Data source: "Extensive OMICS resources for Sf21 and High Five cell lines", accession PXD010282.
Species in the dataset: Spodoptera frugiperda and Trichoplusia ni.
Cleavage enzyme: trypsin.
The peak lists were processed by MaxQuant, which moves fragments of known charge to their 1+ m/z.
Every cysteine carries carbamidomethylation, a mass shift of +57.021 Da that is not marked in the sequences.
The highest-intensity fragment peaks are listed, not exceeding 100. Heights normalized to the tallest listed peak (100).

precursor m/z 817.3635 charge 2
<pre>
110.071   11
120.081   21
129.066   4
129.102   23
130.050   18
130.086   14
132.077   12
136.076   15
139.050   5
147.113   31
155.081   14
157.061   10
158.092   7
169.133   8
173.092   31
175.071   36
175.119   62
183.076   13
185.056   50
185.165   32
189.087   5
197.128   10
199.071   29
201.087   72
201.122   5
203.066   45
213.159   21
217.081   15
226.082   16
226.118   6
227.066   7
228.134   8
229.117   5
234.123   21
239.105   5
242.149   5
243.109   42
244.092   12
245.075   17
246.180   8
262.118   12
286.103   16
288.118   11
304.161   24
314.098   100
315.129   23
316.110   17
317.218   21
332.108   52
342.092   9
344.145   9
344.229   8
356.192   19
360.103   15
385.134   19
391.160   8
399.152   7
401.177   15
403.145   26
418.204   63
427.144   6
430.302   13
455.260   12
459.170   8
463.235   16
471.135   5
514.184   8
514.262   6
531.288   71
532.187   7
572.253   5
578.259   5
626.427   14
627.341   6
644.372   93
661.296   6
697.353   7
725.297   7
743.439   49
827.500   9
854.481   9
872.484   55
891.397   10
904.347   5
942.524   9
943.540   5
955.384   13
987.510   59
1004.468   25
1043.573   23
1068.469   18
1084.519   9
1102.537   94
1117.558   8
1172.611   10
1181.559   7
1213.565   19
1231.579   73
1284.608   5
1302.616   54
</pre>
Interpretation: DSEAEDDEVLLNER [99%]
Formula: C65H104N18O31
Precursor mass error: +0.6 ppm
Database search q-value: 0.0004
Precursor neutral mass: 1632.712 Da
Order taken from the database: D1-S2
Labelled peaks: 158.092: y1-NH3; 173.092: int EA-CO; 175.071: a2; 175.119: y1; 183.076: int EA-H2O; 185.056: b2-H2O; 185.165: int VL-CO; 189.087: int SE-CO; 199.071: int SE-H2O; 201.087: int EA; 201.122: int EV-CO; 203.066: b2; 213.159: int VL; 217.081: int SE; 226.082: int NE-H2O; 227.066: int ED-H2O; 228.134: int LN; 229.117: int EV; 244.092: int NE; 245.075: int ED; 288.118: int SEA; 304.161: y2; 314.098: b3-H2O; 332.108: b3; 342.092: int EDD-H2O; 344.145: int DEV; 360.103: int EDD; 385.134: b4-H2O; 401.177: y3-NH3; 403.145: b4; 418.204: y3; 459.170: int DDEV; 514.262: y4-NH3; 531.288: y4; 532.187: b5; 627.341: y5-NH3; 644.372: y5; 743.439: y6; 872.484: y7; 987.510: y8; 1084.519: y9-H2O; 1102.537: y9; 1213.565: y10-H2O; 1231.579: y10; 1284.608: y11-H2O; 1302.616: y11